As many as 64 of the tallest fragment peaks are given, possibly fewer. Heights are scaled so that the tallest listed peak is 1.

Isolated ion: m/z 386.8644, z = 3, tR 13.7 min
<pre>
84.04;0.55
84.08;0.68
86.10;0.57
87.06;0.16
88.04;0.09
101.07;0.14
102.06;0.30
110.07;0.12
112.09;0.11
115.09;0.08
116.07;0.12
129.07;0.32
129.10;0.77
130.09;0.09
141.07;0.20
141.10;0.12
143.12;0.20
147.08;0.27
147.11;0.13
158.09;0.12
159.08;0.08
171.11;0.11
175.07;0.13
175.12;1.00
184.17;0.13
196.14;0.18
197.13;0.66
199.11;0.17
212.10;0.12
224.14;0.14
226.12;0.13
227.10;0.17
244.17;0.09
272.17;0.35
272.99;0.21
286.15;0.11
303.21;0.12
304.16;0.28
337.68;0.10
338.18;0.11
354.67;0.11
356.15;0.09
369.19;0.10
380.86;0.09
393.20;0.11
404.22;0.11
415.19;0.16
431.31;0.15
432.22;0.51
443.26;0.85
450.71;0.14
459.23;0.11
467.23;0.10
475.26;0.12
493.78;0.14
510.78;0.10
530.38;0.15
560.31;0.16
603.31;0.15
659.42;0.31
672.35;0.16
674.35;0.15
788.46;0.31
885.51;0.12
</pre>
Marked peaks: {"y1": 175.12, "y2": 304.16, "y3": 432.22, "y4": 560.31, "y5": 674.35, "y5^2": 337.68, "y7^2": 459.23, "y1-NH3": 158.09, "y2-H2O": 286.15, "y3-NH3": 415.19, "y6-H2O^2": 393.20, "y7-NH3^2": 450.71, "b2-H2O": 224.14, "b3-H2O": 338.18, "b4-H2O": 467.23, "a1": 101.07, "prec-H2O^3": 380.86, "imm E-H2O": 84.04, "imm K-NH3": 84.08, "imm L/I": 86.10, "imm N": 87.06, "imm E": 102.06, "imm R-NH3": 112.09}
Assignment: QLNENKQER - 0.90
Mods: none; Elemental formula: C46H79N17O18; Calculated monoisotopic mass: 1157.5789 Da; Precursor mass error: -6.5 ppm; Share of listed intensity explained: 42%; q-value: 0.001; Taxon: Homo sapiens; Neutral mass: 1157.571 Da; Order not fixed by the main ion series: Q1-L2, N3-E4

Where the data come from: Organism of origin: Homo sapiens. The sample: material: activated CD4+ T cells; clinical group: healthy; extract: anti-V5 immunoprecipitation, in-gel tryptic digest. The sample was digested using trypsin. The instrument was Q Exactive HF, and the fragmentation method was HCD.